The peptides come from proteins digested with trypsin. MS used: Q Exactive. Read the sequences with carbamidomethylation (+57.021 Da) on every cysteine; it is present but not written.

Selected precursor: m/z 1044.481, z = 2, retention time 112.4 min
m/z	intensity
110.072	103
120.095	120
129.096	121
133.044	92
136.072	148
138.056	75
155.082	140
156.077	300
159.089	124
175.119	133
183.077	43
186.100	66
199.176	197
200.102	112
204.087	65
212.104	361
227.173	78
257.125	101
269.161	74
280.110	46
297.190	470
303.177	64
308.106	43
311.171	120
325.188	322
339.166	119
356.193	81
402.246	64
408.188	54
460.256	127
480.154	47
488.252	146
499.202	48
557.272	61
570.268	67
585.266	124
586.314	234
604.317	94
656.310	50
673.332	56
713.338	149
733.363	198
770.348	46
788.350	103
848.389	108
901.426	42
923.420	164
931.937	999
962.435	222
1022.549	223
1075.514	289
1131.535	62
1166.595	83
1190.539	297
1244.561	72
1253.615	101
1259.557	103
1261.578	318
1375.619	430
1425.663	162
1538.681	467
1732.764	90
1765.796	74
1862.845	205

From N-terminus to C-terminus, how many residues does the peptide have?
It contains 20 residues.

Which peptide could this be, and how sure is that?
QAGVCFGDSGSPLVCNGLIH
Confidence in the match: 0.99

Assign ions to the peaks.
b14 at 1375.619 | y1 at 156.077 | y9 at 1022.549 | y14 at 1425.663 | y6 at 713.338 | b4-NH3 at 339.166 | b2 at 200.102 | imm(H) at 110.072 | b13-NH3 at 1259.557 | y12 at 1253.615 | b3 at 257.125 | imm(C(cam)) at 133.044 | y16 at 1732.764 | y11 at 1166.595 | b4 at 356.193 | y2 at 269.161 | b5-NH3 at 499.202 | int. CFGD at 480.154 | b2-NH3 at 183.077

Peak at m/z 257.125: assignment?
The peak at m/z 257.125 is assigned to b3, which represents the first 3 residues (QAG), charge 1+.

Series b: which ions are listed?
b2, b3, b4 and b14.

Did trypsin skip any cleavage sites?
No missed sites.